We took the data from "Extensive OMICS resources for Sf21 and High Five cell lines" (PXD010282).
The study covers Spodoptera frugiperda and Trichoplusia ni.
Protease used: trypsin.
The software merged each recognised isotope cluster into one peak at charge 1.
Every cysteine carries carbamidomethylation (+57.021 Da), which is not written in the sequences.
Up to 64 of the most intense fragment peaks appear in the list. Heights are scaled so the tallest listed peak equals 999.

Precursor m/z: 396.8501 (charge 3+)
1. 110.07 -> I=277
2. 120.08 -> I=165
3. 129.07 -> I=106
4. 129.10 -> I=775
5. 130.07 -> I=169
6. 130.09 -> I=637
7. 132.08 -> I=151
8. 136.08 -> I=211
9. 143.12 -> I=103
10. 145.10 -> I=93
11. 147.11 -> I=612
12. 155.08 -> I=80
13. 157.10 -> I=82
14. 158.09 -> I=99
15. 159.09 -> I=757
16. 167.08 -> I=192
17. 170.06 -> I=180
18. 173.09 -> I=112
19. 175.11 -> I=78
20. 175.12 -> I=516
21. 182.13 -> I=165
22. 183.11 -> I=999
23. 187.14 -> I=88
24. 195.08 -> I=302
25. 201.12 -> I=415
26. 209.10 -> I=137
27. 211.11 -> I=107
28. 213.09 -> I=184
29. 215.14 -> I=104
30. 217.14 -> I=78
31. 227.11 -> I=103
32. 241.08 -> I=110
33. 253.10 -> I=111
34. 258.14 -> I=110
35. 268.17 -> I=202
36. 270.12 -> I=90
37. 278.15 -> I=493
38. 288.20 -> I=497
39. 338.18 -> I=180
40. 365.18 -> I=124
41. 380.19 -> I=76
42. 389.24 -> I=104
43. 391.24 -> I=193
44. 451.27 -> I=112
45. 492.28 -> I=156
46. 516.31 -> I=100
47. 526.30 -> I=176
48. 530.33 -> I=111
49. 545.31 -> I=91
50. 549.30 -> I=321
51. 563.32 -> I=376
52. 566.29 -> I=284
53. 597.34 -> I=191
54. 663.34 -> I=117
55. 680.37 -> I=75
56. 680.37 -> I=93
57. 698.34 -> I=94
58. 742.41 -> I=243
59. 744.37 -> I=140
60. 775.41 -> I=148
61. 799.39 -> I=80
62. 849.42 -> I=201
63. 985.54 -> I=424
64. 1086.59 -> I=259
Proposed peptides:
* EEWM(ox)AHIEK - high, 99%
Monoisotopic mass: 1187.5281 Da
Matched intensity: 29%
Bond coverage: 5 of 8
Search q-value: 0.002
Observed mass: 1187.528 Da
Order taken from the database: E1-W3, I7-E8
Ions assigned: 147.11 y1 | 389.24 y3 | 526.30 y4 | 597.34 y5 | 744.37 y6 | 129.10 y1-H2O | 130.09 y1-NH3 | 258.14 y2-H2O | 680.37 y6-CH4SO | 241.08 b2-H2O | 380.19 int(HIE) | 110.07 immonium H | 159.09 immonium W